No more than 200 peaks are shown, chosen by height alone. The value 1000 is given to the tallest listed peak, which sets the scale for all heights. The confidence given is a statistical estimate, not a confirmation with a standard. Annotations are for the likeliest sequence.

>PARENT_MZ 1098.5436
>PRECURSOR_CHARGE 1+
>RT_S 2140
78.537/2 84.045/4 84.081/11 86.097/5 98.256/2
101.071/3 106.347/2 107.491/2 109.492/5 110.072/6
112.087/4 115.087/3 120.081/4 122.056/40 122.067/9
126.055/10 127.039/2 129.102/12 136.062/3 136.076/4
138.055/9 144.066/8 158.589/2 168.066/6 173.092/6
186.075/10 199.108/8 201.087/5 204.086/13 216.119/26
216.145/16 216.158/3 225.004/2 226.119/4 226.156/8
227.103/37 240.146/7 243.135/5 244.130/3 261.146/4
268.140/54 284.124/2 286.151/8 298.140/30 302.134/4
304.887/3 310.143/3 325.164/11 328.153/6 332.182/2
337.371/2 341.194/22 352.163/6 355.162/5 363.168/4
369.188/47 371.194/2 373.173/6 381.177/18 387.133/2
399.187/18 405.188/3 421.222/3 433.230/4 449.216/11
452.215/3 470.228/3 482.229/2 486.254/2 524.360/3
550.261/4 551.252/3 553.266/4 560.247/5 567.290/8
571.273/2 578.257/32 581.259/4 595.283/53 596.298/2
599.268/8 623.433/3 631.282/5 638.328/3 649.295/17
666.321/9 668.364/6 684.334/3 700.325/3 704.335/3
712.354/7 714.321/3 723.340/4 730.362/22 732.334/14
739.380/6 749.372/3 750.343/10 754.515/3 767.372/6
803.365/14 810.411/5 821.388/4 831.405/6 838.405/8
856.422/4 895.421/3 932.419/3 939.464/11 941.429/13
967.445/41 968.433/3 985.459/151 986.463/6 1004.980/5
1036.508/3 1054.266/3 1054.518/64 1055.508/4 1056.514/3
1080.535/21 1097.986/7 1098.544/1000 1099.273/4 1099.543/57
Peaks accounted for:
a1: 84.05
immonium L/I: 86.10
immonium Q: 101.07
immonium R-17: 112.09
internal-ATA-18: 226.12
a2: 240.15
y2-18: 243.14
internal-ATA: 244.13
y2: 261.15
b2: 268.14
internal-EAT-18: 284.12
internal-PEA: 298.14
internal-EAT: 302.13
internal-TPE-18: 310.14
internal-TPE: 328.15
y3: 332.18
a3: 341.19
b3: 369.19
internal-EATA: 373.17
internal-TPEA: 399.19
y4: 433.23
internal-PEATA: 470.23
y5-18: 486.25
a5: 567.29
b5-17: 578.26
b5: 595.28
internal-PEATAE: 599.27
a6: 638.33
b6-17: 649.30
b6: 666.32
y7-18: 712.35
y7: 730.36
b7-17: 750.34
b7: 767.37
a8: 810.41
y8: 831.41
b8: 838.41
b9: 967.45
precursor-18: 1080.54
precursor: 1098.54
precursor isotope: 1099.54
Candidates:
#1 (pyro)-QRTPEATAEI (confidence 99%)
Monoisotopic mass: 1097.5353 Da
Precursor error: +0.9 ppm
Matched intensity: 67%
Bonds covered: 7 of 9
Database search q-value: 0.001
Organism: Hermetia illucens
Stretches of unproven order: Q1-R2, P4-E5

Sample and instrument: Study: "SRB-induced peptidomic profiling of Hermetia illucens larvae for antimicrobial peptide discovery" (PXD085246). The sample derives from Hermetia illucens. The sample: material: whole larvae; time: fifth-instar larvae, 24 h after challenge; treatment: untreated control; extract: 8 M urea lysate, ultrafiltration filtrate (peptides). Digestion protocol: none (no protease). Note that the data were acquired on Q Exactive HF-X with HCD fragmentation.